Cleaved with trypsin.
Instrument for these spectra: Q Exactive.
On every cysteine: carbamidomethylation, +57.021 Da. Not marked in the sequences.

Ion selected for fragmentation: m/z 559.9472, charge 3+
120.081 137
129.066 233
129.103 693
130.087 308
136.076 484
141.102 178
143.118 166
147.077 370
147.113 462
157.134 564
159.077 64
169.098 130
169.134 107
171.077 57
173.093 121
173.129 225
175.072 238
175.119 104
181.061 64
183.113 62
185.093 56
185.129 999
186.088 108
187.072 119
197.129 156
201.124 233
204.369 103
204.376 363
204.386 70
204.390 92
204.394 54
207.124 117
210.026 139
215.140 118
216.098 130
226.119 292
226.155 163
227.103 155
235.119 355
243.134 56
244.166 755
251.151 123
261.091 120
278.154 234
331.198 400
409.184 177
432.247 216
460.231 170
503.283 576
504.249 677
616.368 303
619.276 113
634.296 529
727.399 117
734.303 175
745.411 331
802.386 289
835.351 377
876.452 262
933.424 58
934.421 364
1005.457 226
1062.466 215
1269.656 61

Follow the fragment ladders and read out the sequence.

For the precursor at m/z 559.9472 in charge state 3+, the neutral mass is 1676.820 Da.

For the y series, read from the C-terminus and start from water plus a proton (19.018):
y1 147.113: +128.095 = K
y2 244.166: +97.053 = P
y3 331.198: +87.032 = S
y4 432.247: +101.049 = T
y5 503.283: +71.036 = A
y6 616.368: +113.085 = L/I
y7 745.411: +129.043 = E
y8 876.452: +131.041 = M
y ion 1269.656: +393.204 = a gap, left open
Going from the last y ion to the whole peptide (MH+): 408.17 = a gap, left open

From the N-terminus, the b series, with one proton (1.007) as its origin:
b2 175.072: +174.065 = possibly S + S
b4 409.184: +234.112 = maybe A + Y, or F + S, or H + P; order not shown
b6 634.296: +225.112 = maybe P + Q; order not shown
b8 802.386: +168.090 = maybe A + P; order not shown
b9 933.424: +131.038 = M
b10 1062.466: +129.042 = E

Result: (174.065 Da)(234.112 Da)(225.112 Da)(168.090 Da)MELATSPK, incomplete where a mass is shown. Any L could be I.

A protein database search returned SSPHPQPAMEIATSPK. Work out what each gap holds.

174.065: SS, 174.064 by calculation
234.112: PH, 234.112 by calculation
225.112: PQ, 225.111 by calculation
168.090: PA, 168.090 by calculation
Its calculated mass is 1676.819 Da, and the precursor gives 1676.820.

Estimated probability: 99%
Peaks accounted for: y1-H2O at 129.103, y1-NH3 at 130.087, a2 at 147.077, y1 at 147.113, b2 at 175.072, y2-H2O at 226.155, y2 at 244.166, y3 at 331.198, b4 at 409.184, y4 at 432.247, internal-PHPQ at 460.231, y5 at 503.283, y6 at 616.368, b6 at 634.296, y7-H2O at 727.399, y7 at 745.411, b8 at 802.386, y8 at 876.452, b9 at 933.424, b10 at 1062.466, y12 at 1269.656